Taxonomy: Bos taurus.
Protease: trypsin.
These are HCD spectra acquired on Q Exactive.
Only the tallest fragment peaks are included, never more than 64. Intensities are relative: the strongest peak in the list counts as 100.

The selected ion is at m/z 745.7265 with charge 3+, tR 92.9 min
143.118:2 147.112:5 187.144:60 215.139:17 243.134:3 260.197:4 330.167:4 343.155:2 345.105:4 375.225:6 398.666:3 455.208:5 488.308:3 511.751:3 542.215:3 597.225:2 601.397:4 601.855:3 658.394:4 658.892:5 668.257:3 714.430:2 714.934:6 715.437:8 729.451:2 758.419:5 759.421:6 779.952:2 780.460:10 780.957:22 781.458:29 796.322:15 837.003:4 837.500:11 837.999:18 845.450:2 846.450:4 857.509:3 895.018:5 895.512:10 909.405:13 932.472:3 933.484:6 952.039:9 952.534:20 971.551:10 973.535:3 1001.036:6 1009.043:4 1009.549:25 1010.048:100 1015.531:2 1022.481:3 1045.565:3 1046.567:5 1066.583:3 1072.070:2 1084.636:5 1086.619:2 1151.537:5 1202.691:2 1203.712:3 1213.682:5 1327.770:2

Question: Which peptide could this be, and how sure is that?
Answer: GGHETDAQILELNQQLLDLK
Probability correct: 99%

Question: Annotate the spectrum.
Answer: 796.322 b8+; 909.405 b9+; 971.551 y8+; 375.225 y3+; 1213.682 y10+; 1084.636 y9+; 1151.537 b11+; 455.208 b9++; 147.112 y1+; 260.197 y2+; 601.397 y5+; 1022.481 b10+; 398.666 b8++; 488.308 y4+; 668.257 b7+; 857.509 y7+; 511.751 b10++; 729.451 y6+; 597.225 b6+

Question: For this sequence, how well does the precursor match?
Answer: The error is +1.5 ppm, given a calculated m/z of 745.7254.

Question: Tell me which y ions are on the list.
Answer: y1, y2, y3, y4, y5, y6, y7, y8, y9 and y10.

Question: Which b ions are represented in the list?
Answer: b6, b7, b8, b9, b10 and b11.